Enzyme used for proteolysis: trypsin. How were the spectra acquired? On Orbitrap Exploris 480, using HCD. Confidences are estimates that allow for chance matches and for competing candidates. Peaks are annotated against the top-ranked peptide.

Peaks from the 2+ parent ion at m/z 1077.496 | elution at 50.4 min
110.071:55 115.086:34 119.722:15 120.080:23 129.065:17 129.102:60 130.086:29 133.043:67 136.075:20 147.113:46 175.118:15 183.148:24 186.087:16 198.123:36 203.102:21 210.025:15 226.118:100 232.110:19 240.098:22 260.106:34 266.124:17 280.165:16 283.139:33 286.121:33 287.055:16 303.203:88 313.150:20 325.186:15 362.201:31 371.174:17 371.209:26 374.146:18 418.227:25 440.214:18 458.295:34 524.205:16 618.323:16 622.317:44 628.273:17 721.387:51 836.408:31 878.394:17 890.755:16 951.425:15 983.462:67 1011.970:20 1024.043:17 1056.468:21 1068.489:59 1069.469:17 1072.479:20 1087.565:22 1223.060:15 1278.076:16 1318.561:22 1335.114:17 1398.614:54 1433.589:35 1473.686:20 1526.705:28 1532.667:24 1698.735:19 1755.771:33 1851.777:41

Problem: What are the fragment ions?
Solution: 147.113 [y1 +K], 303.203 [y3 +GV], 418.227 [y4 +D], 622.317 [y6 +GF], 721.387 [y7 +V], 836.408 [y8 +D], 951.425 [y9 +D], 1398.614 [y13], 1526.705 [y14 +K], 1698.735 [y16 +GD], 1755.771 [y17 +G], 878.394 [y17²⁺], 983.462 [y19²⁺ +PL], 1011.970 [y20²⁺ +G], 286.121 [b3 +MGP], 628.273 [b7], 1056.468 [b11], 1318.561 [b13 +FD], 1433.589 [b14 +D], 1532.667 [b15 +V], 1851.777 [b18 +GFD], 129.102 [y1-H2O], 130.086 [y1-NH3], 1068.489 [p-H2O²⁺], 325.186 [internal GPLG], 440.214 [internal PLGGD], 120.080 [F immonium]

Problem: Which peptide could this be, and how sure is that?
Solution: MGPLGGDKGNEFDDVGFDGVK
Probability correct: 99%

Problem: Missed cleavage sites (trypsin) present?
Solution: The chain stayed uncut after K8, which makes 1.

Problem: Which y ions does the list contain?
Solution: y1, y3, y4, y6, y7, y8, y9, y13, y14, y16, y17, y19 and y20.